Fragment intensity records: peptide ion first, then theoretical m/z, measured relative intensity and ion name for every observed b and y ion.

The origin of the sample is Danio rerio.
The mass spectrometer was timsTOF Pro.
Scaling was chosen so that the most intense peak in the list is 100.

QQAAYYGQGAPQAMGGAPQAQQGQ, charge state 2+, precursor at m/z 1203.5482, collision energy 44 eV
328.1616 / 37 [b3]
332.1565 / 69 [y3]
399.1987 / 28 [b4]
460.2150 / 17 [y4]
531.2521 / 81 [y5]
562.2620 / 19 [b5]
659.3107 / 18 [y6]
725.3253 / 28 [b6]
756.3635 / 100 [y7]
782.3468 / 15 [b7]
827.4006 / 20 [y8]
884.4221 / 33 [y9]
910.4053 / 49 [b8]
941.4435 / 19 [y10]
967.4268 / 16 [b9]
1038.4640 / 17 [b10]
1072.4840 / 21 [y11]
1143.5211 / 8 [y12]
1271.5797 / 21 [y13]
1334.6124 / 51 [b13]
1368.6324 / 19 [y14]
1465.6528 / 15 [b14]
1579.6958 / 6 [b16]
1650.7329 / 18 [b17]
1681.7711 / 33 [y18]

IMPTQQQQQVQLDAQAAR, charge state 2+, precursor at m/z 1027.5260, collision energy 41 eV
245.1318 / 74 [b2]
246.1561 / 14 [y2]
317.1932 / 64 [y3]
443.2323 / 38 [b4]
445.2518 / 74 [y4]
516.2889 / 78 [y5]
571.2908 / 33 [b5]
631.3158 / 100 [y6]
699.3494 / 64 [b6]
744.3999 / 31 [y7]
827.4080 / 15 [b7]
872.4584 / 49 [y8]
955.4666 / 17 [b8]
971.5269 / 49 [y9]
1083.5251 / 39 [b9]
1099.5854 / 33 [y10]
1182.5936 / 57 [b10]
1227.6440 / 53 [y11]
1423.7362 / 31 [b12]
1483.7612 / 46 [y13]

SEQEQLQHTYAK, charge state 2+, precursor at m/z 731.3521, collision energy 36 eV
217.0819 / 3 [b2]
218.1499 / 36 [y2]
345.1405 / 44 [b3]
381.2133 / 82 [y3]
474.1831 / 59 [b4]
482.2609 / 49 [y4]
602.2416 / 14 [b5]
619.3198 / 100 [y5]
715.3257 / 35 [b6]
747.3784 / 83 [y6]
843.3843 / 15 [b7]
860.4625 / 67 [y7]
980.4432 / 5 [b8]
988.5211 / 14 [y8]
1081.4908 / 14 [b9]
1117.5636 / 38 [y9]
1244.5542 / 4 [b10]
1245.6222 / 3 [y10]
1315.5913 / 4 [b11]

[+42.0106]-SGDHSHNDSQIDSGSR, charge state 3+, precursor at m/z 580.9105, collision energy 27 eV
319.1725 / 28 [y3]
332.1277 / 8 [b6^2]
381.6907 / 43 [y7^2]
389.1492 / 87 [b7^2]
406.2045 / 27 [y4]
439.1572 / 31 [b4]
446.6626 / 43 [b8^2]
490.1786 / 11 [b9^2]
521.2314 / 100 [y5]
526.1892 / 23 [b5]
554.2079 / 44 [b10^2]
610.7500 / 42 [b11^2]
634.3155 / 53 [y6]
663.2481 / 10 [b6]
668.2634 / 51 [b12^2]
762.3741 / 19 [y7]
849.4061 / 18 [y8]
964.4330 / 49 [y9]
979.3500 / 20 [b9]
1078.4760 / 19 [y10]

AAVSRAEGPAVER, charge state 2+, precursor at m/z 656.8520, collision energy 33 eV
304.1616 / 30 [y2]
329.1819 / 14 [b4]
485.2831 / 100 [b5]
571.3198 / 59 [y5]
628.3413 / 58 [y6]
685.3628 / 26 [b7]
742.3842 / 98 [b8]
757.3839 / 44 [y7]
828.4210 / 41 [y8]
910.4741 / 66 [b10]
1138.5851 / 60 [b12]